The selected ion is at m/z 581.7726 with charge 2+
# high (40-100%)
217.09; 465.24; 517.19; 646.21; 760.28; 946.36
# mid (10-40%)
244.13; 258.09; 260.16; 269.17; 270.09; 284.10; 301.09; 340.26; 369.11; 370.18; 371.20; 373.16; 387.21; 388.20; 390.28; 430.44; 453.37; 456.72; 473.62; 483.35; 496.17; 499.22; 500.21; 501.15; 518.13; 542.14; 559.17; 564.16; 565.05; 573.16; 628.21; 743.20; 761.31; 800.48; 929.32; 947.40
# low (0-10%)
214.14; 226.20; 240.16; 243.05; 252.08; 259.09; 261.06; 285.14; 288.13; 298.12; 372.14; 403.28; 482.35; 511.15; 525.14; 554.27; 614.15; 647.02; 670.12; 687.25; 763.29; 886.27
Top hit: SEWNEEQIK - 99%
Calculated mass: 1161.5302 Da
Precursor mass error: +0.4 ppm
Share of listed intensity explained: 48%
Cleavages seen: 4 of 8
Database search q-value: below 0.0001
Taxon: Bacillus subtilis
Measured neutral mass: 1161.531 Da
Ions assigned: 217.09 [b_2] | 243.05 [y_2-NH3] | 260.16 [y_2] | 370.18 [y_3-H2O] | 371.20 [y_3-NH3] | 388.20 [y_3] | 499.22 [y_4-H2O or b_4-H2O] | 500.21 [y_4-NH3 or b_4-NH3] | 517.19 [y_4 or b_4] | 628.21 [b_5-H2O] | 646.21 [y_5 or b_5] | 760.28 [y_6] | 761.31 [y_6 M+1] | 886.27 [b_7-NH3] | 946.36 [y_7] | 947.40 [y_7 M+1]

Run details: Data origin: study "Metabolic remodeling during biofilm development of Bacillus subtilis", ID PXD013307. Sample origin: Bacillus subtilis subsp. subtilis NCIB 3610 = ATCC 6051 = DSM 10. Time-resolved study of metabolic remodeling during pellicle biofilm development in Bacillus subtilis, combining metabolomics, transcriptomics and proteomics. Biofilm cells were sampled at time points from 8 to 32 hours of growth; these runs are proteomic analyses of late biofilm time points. Sample conditions: strain: NCIB 3610; material: pellicle biofilm cells; time: 28 h. Proteins were cut into peptides with trypsin. Precursors were fragmented using HCD. The fragment scans are low resolution (about ±0.5 m/z).